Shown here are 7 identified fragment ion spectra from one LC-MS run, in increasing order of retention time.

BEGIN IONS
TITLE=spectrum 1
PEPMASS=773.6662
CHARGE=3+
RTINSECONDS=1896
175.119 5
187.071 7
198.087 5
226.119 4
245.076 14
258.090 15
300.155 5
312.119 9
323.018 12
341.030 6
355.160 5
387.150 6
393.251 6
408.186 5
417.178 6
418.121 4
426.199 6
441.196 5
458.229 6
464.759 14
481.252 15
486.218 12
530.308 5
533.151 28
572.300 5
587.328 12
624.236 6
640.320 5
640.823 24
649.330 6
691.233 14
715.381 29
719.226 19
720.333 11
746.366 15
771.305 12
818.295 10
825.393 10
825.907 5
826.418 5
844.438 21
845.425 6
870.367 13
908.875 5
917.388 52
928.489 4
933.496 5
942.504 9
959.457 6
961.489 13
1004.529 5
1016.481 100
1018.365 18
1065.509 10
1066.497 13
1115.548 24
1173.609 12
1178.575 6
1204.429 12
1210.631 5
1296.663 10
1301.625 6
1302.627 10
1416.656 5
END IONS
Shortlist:
* (+42.01)-VGTGEPC(+57.02)C(+57.02)DWVGDEGAGHFVK	99%
Peak annotations:
mz,ion
393.25,y3 +FVK
530.31,y4 +H
587.33,y5 +G
715.38,y7 +GA
844.44,y8 +E
959.46,y9 +D
1016.48,y10 +G
1115.55,y11 +V
1301.63,y12 +W
1416.66,y13 +D
917.39,y16++ +PC(+57.02)C(+57.02)
300.16,b3 +(+42.01)-VGT
486.22,b5 +GE
1018.37,b9
1204.43,b10 +W
826.42,y8-H2O
908.88,y16-NH3++
187.07,internal-GE
245.08,internal-DE
258.09,internal-PC(+57.02)
418.12,internal-PC(+57.02)C(+57.02)
533.15,internal-PC(+57.02)C(+57.02)D
719.23,internal-PC(+57.02)C(+57.02)DW
818.30,internal-PC(+57.02)C(+57.02)DWV

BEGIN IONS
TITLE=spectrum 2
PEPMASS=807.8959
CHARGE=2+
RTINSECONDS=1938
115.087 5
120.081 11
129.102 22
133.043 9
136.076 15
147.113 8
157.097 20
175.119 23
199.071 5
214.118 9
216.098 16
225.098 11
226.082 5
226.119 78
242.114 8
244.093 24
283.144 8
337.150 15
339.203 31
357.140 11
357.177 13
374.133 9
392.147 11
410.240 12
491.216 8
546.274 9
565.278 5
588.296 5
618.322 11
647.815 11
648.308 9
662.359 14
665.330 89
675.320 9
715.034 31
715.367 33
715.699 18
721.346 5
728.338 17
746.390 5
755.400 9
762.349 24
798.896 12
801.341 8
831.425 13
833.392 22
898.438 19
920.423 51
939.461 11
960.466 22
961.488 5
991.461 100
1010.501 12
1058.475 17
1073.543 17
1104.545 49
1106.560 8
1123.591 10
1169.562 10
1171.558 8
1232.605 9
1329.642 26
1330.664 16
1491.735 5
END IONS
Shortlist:
* (+43.01)-LEPQIASASEYAHR	99%
Peak annotations:
mz,ion
175.12,y1 +R
546.27,y4 +YAH
675.32,y5 +E
762.35,y6 +S
833.39,y7 +A
920.42,y8 +S
991.46,y9 +A
1104.55,y10 +I
1232.61,y11 +Q
1329.64,y12 +P
665.33,y12++
157.10,b1 +(+43.01)-L
721.35,y13-NH3++
129.10,a1
798.90,parent-H2O++
226.12,internal-PQ
339.20,internal-PQI
410.24,internal-PQIA
136.08,immonium Y

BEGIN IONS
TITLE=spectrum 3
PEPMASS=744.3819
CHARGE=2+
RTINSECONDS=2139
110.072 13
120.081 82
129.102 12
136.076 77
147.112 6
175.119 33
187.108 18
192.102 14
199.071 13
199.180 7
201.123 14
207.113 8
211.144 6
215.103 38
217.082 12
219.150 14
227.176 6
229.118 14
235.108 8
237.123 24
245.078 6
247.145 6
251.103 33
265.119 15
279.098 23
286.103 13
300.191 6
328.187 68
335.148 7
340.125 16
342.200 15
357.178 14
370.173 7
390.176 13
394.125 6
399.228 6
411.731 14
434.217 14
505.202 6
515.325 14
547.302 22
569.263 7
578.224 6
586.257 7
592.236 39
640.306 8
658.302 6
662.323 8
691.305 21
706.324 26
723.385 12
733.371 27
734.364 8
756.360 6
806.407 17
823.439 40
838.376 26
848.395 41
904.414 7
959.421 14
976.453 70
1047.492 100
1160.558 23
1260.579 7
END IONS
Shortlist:
* VDLLAQDADIVC(+57.02)R	99%
Peak annotations:
mz,ion
175.12,y1 +R
335.15,y2 +C(+57.02)
434.22,y3 +V
547.30,y4 +I
662.32,y5 +D
733.37,y6 +A
848.40,y7 +D
976.45,y8 +Q
1047.49,y9 +A
1160.56,y10 +L
215.10,b2 +VD
328.19,b3 +L
959.42,y8-NH3
187.11,a2
300.19,a3
342.20,internal-DLL

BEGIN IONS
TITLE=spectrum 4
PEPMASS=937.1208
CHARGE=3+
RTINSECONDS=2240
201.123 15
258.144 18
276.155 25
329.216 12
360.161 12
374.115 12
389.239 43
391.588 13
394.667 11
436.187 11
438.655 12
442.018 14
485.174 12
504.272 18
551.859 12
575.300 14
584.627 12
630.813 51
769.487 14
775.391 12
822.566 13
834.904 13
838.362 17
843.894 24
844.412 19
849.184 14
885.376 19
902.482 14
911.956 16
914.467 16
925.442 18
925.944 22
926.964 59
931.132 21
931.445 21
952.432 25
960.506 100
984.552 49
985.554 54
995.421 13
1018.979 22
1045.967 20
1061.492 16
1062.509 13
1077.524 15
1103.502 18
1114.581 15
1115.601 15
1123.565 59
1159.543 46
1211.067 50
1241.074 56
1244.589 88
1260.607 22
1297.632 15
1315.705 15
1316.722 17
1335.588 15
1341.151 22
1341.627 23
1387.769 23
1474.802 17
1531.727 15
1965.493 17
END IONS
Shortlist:
* KSIYNLNEDEELTHYGQSLADIEK	99%
Peak annotations:
mz,ion
276.16,y2 +EK
389.24,y3 +I
504.27,y4 +D
575.30,y5 +A
960.51,y9
1123.57,y10 +Y
1260.61,y11 +H
630.81,y11++
1045.97,y18++
1159.54,y20++ +NL
1241.07,y21++ +Y
1297.63,y22++ +I
1341.15,y23++ +S
329.22,b3 +KSI
1077.52,b9
1335.59,b11 +EE
843.89,b14++ +LTH
925.44,b15++ +Y
1061.49,b18++ +GQS
1211.07,b21++ +LAD
258.14,y2-H2O
1531.73,b13-H2O
834.90,b14-H2O++
931.13,parent-H2O+++
931.45,parent-NH3+++
201.12,internal-SI
925.94,b15++ isotope

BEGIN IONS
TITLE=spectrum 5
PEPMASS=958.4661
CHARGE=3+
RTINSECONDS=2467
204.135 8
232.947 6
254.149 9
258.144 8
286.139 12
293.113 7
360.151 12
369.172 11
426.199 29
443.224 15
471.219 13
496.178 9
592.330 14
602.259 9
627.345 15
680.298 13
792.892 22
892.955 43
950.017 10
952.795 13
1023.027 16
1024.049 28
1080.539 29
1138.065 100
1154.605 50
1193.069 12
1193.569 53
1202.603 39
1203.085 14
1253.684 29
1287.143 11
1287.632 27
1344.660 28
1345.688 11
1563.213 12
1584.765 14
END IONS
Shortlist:
* GQDGLQN(+0.98)DFLSISEDVPRPPDTVSTGK	85%
* anything else	15%
Peak annotations:
mz,ion
204.14,y2 +GK
592.33,y6
1154.61,y11
1253.68,y12 +V
627.35,y12++
1584.77,y15 +SED
792.89,y15++
892.96,y17++ +SI
1023.03,y19++ +FL
1080.54,y20++ +D
1138.07,y21++ +N(+0.98)
1287.14,y24++ +GLQ
1344.66,y25++ +D
471.22,b5
1193.07,y22-H2O++
1193.57,y22-NH3++
443.22,a5
952.80,parent-NH3+++
286.14,internal-DGL

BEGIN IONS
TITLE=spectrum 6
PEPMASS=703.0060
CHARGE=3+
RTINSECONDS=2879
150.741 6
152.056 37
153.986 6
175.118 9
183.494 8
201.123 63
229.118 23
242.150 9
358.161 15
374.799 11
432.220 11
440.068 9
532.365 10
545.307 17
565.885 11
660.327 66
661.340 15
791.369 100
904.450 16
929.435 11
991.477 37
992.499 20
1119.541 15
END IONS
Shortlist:
* DLESLQTAEQSLMDLQER as its M+1 isotope	90%
Peak annotations:
mz,ion
175.12,y1 +R
432.22,y3 +QE
545.31,y4 +L
660.33,y5 +D
791.37,y6 +M
904.45,y7 +L
991.48,y8 +S
1119.54,y9 +Q
229.12,b2 +DL
358.16,b3 +E
201.12,a2
242.15,internal-LQ

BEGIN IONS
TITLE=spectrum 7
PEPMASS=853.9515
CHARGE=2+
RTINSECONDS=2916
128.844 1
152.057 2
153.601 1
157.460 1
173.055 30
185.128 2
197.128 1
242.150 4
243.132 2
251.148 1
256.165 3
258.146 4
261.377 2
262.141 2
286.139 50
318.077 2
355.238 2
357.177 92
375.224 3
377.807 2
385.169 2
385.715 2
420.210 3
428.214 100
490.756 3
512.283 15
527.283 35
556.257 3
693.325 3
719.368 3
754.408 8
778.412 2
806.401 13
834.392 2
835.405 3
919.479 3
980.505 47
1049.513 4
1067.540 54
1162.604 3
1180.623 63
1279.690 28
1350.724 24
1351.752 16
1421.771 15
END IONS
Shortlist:
* (+43.01)-EIAAVISPELEHLDK	99%
Peak annotations:
mz,ion
262.14,y2 +DK
375.22,y3 +L
512.28,y4 +H
754.41,y6 +LE
980.51,y8 +PE
490.76,y8++
1067.54,y9 +S
1180.62,y10 +I
1279.69,y11 +V
1350.72,y12 +A
1421.77,y13 +A
173.06,b1 +(+43.01)-E
286.14,b2 +I
357.18,b3 +A
428.21,b4 +A
527.28,b5 +V
1162.60,y10-H2O
258.15,a2
185.13,internal-IA
242.15,internal-AAV
243.13,internal-EL
251.15,internal-HL
256.17,internal-IAA
719.37,internal-PELEHL

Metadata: Sample: Homo sapiens. Sample conditions: run type: fraction series; strain: MHCC97H; material: cells; health: hepatocellular carcinoma; method: Q Exactive, data-dependent LC-MS/MS; fraction: fraction 1. Fragmentation mode: HCD.